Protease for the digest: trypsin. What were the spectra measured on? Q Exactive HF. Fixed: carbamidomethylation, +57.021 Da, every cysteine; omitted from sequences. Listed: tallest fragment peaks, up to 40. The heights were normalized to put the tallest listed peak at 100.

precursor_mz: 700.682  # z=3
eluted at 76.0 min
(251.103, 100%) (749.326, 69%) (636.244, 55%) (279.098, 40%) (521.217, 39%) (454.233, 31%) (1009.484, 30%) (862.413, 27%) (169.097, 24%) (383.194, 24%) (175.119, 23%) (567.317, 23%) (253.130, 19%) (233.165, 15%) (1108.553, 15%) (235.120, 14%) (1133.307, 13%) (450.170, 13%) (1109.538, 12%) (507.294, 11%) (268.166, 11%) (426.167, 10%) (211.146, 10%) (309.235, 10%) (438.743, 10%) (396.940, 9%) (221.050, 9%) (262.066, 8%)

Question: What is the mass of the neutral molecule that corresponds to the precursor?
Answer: Take the m/z, subtract 1.00728, multiply what remains by 3, and you get 2099.024 Da.

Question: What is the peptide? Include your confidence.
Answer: DYFPAVDAIVFLIDACDR, very high, 99%

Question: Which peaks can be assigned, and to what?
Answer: {"y1": 175.12, "y4": 521.22, "y5": 636.24, "y6": 749.33, "y7": 862.41, "y8": 1009.48, "y9": 1108.55, "b2": 279.10, "b3": 426.17, "a2": 251.10, "internal PA": 169.10, "internal PAV": 268.17, "internal PAVD": 383.19, "internal PAVDA": 454.23, "internal PAVDAI": 567.32}

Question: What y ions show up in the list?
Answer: y1, y4, y5, y6, y7, y8 and y9.

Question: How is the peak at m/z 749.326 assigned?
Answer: m/z 749.326 corresponds to y6, i.e. the last 6 residues (IDACDR), charge 1+.

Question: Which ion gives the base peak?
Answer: m/z 251.103 is due to a2, that is, the first 2 residues (DY), charge 1+, minus CO.

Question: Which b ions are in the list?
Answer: b2 and b3.